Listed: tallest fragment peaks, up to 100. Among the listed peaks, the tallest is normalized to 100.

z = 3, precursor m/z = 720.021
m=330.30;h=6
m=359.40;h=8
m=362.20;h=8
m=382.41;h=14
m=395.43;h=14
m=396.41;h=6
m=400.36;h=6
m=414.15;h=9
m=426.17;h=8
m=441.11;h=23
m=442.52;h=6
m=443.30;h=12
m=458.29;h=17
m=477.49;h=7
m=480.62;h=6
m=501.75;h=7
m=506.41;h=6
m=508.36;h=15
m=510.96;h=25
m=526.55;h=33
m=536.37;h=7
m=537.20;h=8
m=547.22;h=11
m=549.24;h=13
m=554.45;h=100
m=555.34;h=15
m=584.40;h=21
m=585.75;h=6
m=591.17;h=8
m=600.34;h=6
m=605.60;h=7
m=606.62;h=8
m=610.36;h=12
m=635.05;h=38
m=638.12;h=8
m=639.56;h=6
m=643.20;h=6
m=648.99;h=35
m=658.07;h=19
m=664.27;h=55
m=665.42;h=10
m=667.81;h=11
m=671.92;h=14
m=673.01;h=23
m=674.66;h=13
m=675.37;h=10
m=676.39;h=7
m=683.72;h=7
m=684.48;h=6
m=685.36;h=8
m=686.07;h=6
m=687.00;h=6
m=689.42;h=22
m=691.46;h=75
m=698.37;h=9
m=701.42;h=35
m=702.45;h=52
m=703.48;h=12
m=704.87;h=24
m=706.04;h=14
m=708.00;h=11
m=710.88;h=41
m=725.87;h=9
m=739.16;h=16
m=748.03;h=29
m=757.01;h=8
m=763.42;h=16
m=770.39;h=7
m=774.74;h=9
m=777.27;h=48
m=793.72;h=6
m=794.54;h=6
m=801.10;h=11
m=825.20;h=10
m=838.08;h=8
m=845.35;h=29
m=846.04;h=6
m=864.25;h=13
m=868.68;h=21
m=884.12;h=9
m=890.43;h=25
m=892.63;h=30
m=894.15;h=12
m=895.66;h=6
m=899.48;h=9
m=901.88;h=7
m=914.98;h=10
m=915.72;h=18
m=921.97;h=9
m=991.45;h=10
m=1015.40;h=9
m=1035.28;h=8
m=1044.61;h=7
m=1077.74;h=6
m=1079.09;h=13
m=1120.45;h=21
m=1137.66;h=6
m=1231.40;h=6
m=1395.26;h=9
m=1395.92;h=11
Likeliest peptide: DNIAC(+47.98)VILTFKEPFGTEGR
Est. probability: 85%
Bond coverage: 8 of 18; Taxon: Homo sapiens; Measured neutral mass: 2157.041 Da; Residues the ladder does not order: D1-A4, C5-V6, P13-R19
What each peak is:
763.42 y(7)+
382.41 y(7)++
892.63 y(8)+
510.96 y(9)++
584.40 y(10)++
635.05 y(11)++
691.46 y(12)++
748.03 y(13)++
414.15 b(4)+
664.27 b(6)+
777.27 b(7)+
890.43 b(8)+
991.45 b(9)+
698.37 b(12)++
547.22 b(5)-H2O+
689.42 b(12)-H2O++
537.20 a(5)+
899.48 b(16)++ or y(16)-H2O++
665.42 b(6)+ 13C

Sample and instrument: Organism of origin: Homo sapiens. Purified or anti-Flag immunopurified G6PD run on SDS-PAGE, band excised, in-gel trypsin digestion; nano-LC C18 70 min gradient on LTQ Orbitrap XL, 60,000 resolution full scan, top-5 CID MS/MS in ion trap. Sample conditions: strain: HEK293T; material: Flag-immunopurified G6PD from cells; genotype: G6PD site-specific acetyl-lysine K432; extract: in-gel trypsin digest of G6PD band. The protein sample was treated with trypsin for digestion. The data were collected using CID fragmentation. Expect fragment mass errors of up to 0.5 m/z.